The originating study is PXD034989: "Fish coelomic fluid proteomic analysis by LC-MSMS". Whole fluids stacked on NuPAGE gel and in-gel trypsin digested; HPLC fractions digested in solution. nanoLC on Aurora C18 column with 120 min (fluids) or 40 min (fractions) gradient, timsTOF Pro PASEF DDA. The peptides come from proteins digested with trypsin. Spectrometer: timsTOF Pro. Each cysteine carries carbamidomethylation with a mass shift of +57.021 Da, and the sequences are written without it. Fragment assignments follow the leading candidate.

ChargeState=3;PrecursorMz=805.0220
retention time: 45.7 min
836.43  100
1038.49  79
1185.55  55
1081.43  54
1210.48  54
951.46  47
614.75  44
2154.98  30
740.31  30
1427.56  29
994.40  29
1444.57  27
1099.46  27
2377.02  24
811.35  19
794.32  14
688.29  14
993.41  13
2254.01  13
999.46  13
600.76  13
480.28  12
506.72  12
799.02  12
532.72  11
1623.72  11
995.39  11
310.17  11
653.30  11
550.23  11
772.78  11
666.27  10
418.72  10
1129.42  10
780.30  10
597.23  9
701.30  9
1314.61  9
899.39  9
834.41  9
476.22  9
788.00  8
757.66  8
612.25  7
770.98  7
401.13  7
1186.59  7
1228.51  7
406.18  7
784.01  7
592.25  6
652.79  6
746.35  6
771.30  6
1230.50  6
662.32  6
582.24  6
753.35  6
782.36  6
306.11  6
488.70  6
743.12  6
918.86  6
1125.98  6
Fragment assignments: 310.17 is y2, 480.28 is y4, 836.43 is y7, 418.72 is y7²⁺, 951.46 is y8, 1038.49 is y9, 1185.55 is y10, 1314.61 is y11, 612.25 is b5, 740.31 is b6, 811.35 is b7, 406.18 is b7²⁺, 506.72 is b9²⁺, 1099.46 is b10, 550.23 is b10²⁺, 1228.51 is b11, 614.75 is b11²⁺, 688.29 is b12²⁺, 794.32 is b7-NH3, 994.40 is b9-H2O, 995.39 is b9-NH3, 1081.43 is b10-H2O, 1210.48 is b11-H2O, 1444.57 is b13-H2O, 780.30 is b14-H2O²⁺, 799.02 is precursor-H2O³⁺
Best match: QSCHVQASNSEFSDPCVGIYK, very strong
Mods: only the fixed ones | Theoretical neutral mass: 2412.0474 Da | Intensity explained: 65% | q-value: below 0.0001 | Neutral mass: 2412.044 Da | Order taken from the database: Q1-V5, S8-N9, P15-V17, G18-I19, Y20-K21